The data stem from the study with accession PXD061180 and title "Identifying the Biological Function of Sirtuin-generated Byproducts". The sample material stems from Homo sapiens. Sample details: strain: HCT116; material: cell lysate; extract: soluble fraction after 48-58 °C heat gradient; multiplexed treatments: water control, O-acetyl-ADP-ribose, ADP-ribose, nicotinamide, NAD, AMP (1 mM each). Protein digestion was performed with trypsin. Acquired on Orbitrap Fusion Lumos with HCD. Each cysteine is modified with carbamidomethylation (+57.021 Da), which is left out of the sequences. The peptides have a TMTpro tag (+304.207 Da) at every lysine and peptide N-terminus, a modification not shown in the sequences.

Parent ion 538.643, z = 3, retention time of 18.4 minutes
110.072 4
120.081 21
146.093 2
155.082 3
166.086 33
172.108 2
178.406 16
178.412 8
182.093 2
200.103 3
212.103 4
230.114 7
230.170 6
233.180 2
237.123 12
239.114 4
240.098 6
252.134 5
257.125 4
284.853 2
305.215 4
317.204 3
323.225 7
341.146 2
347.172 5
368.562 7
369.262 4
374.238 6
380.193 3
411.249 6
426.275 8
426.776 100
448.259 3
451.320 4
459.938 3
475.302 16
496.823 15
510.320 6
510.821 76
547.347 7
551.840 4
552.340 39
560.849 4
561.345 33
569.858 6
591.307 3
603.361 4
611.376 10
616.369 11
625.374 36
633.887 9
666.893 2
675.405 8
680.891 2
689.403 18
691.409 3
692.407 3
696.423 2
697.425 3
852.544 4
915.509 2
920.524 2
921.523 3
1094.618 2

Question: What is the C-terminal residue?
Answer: F, that is, phenylalanine.

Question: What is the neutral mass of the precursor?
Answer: 1612.907 Da, found by subtracting 1.00728 from the m/z and multiplying the difference by 3.

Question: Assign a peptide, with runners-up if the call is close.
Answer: KDPATQQAF
Est. probability: 0.99

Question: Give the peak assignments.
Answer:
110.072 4 unknown
120.081 21 immonium F
146.093 2 unknown
155.082 3 unknown
166.086 33 y1
172.108 2 QA-CO internal
178.406 16 unknown
178.412 8 unknown
182.093 2 unknown
200.103 3 QA internal
212.103 4 TQ-H2O internal
230.114 7 TQ internal
230.170 6 unknown
233.180 2 unknown
237.123 12 y2
239.114 4 unknown
240.098 6 unknown
252.134 5 unknown
257.125 4 QQ internal
284.853 2 unknown
305.215 4 intact tag
317.204 3 unknown
323.225 7 unknown
341.146 2 unknown
347.172 5 y3-H2O
368.562 7 unknown
369.262 4 b1++
374.238 6 unknown
380.193 3 unknown
411.249 6 unknown
426.275 8 unknown
426.776 100 b2++
448.259 3 unknown
451.320 4 unknown
459.938 3 unknown
475.302 16 b3++
496.823 15 unknown
510.320 6 unknown
510.821 76 b4++
547.347 7 unknown
551.840 4 unknown
552.340 39 b5-H2O++
560.849 4 unknown
561.345 33 b5++
569.858 6 unknown
591.307 3 unknown
603.361 4 unknown
611.376 10 unknown
616.369 11 b6-H2O++
625.374 36 b6++
633.887 9 unknown
666.893 2 unknown
675.405 8 unknown
680.891 2 b7-NH3++
689.403 18 b7++
691.409 3 unknown
692.407 3 unknown
696.423 2 unknown
697.425 3 unknown
852.544 4 b2
915.509 2 unknown
920.524 2 unknown
921.523 3 unknown
1094.618 2 unknown

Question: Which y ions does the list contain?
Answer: y1 and y2.